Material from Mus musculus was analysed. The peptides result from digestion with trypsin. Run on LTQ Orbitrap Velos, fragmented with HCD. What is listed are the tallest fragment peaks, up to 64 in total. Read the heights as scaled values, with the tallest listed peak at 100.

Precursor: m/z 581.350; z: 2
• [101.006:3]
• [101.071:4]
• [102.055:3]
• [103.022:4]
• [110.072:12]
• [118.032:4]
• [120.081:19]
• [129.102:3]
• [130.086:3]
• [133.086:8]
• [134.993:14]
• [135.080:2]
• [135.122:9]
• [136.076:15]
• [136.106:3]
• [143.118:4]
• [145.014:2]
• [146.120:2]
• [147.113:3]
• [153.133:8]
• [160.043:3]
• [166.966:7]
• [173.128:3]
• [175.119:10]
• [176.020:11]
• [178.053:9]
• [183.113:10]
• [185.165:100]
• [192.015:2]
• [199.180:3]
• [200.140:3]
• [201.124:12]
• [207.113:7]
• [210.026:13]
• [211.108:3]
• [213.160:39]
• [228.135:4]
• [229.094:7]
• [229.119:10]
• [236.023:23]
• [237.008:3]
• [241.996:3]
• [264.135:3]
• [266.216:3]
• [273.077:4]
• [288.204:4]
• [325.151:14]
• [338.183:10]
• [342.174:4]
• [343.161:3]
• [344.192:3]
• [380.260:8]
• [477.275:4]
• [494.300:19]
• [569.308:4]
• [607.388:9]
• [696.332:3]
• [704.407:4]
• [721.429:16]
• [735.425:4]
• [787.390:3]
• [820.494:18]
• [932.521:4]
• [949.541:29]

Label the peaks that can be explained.
102.055 [immonium E]; 135.122 [y1-H2O+]; 136.106 [y1-NH3+]; 153.133 [y1+]; 185.165 [a2+]; 200.140 [int NL-CO]; 201.124 [int VE-CO]; 211.108 [int VE-H2O]; 213.160 [b2+]; 228.135 [int NL]; 229.094 [int NN]; 229.119 [int VE]; 266.216 [y2+]; 325.151 [int EVN-H2O]; 343.161 [int EVN]; 380.260 [y3+]; 477.275 [y4-NH3+]; 494.300 [y4+]; 607.388 [y5+]; 704.407 [y6-NH3+]; 721.429 [y6+]; 820.494 [y7+]; 932.521 [y8-NH3+]; 949.541 [y8+]

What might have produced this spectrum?
- LVEVNLNNIK[Label:13C(6)], probability 0.99

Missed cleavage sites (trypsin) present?
None.

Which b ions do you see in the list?
b2.

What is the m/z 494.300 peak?
m/z 494.300, ion y4+, the last 4 residues (NNIK), charge 1+.

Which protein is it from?
Tropomodulin-3 (Tmod3, Q9JHJ0), residues 200 to 209.